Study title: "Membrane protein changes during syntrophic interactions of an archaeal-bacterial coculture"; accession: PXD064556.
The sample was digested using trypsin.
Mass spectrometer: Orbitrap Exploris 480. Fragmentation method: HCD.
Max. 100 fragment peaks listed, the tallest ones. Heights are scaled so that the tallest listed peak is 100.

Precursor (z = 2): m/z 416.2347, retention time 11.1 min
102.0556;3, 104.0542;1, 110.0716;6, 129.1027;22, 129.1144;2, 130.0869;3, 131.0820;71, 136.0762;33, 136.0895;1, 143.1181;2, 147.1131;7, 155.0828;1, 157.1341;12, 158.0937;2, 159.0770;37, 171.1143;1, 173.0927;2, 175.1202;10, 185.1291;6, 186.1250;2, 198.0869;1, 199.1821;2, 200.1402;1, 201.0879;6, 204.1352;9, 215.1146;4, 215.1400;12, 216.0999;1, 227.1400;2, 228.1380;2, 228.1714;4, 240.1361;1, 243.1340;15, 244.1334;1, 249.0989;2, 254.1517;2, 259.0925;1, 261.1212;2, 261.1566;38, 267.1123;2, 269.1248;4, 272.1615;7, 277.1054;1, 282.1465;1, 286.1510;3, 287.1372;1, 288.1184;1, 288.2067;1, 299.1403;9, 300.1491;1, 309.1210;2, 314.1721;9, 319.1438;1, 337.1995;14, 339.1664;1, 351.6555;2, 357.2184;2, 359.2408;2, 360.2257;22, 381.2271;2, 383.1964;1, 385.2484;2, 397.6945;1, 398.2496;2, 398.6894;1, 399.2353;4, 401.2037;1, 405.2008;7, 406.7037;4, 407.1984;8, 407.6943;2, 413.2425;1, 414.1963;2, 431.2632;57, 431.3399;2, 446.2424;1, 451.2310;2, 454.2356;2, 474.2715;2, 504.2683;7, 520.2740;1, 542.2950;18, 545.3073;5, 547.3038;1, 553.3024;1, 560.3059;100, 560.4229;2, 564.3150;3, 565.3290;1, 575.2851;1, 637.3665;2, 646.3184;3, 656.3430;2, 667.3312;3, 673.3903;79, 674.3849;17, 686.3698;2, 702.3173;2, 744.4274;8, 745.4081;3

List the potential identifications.
SAIEAVGGK - very strong

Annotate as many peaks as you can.
560.3059 [y6]; 673.3903 [y7]; 131.0820 [a2]; 431.2632 [y5]; 261.1566 [y3]; 159.0770 [b2]; 129.1027 [y1-H2O]; 360.2257 [y4]; 542.2950 [y6-H2O]; 243.1340 [int(IE)]; 337.1995 [y7 2+]; 215.1400 [int(IE-CO)]; 157.1341 [int(AI-CO)]; 314.1721 [int(AIE)]; 204.1352 [y2]; 744.4274 [y8]; 272.1615 [b3]; 147.1131 [y1]; 201.0879 [int(EA)]; 185.1291 [int(AI)]; 130.0869 [y1-NH3]; 102.0556 [Imm-E]; 186.1250 [y2-H2O]; 254.1517 [b3-H2O]; 173.0927 [int(EA-CO)]; 454.2356 [b5-H2O]; 143.1181 [int(AV-CO)]; 171.1143 [int(AV)]; 413.2425 [int(IEAV)]; 383.1964 [b4-H2O]; 401.2037 [b4]; 553.3024 [b6-H2O]; 244.1334 [y3-NH3]

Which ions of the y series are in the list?
y1, y2, y3, y4, y5, y6, y7 and y8.

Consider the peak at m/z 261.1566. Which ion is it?
m/z 261.1566 is identified as y3, representing the last 3 residues (GGK), charge 1+.

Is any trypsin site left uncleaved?
None present.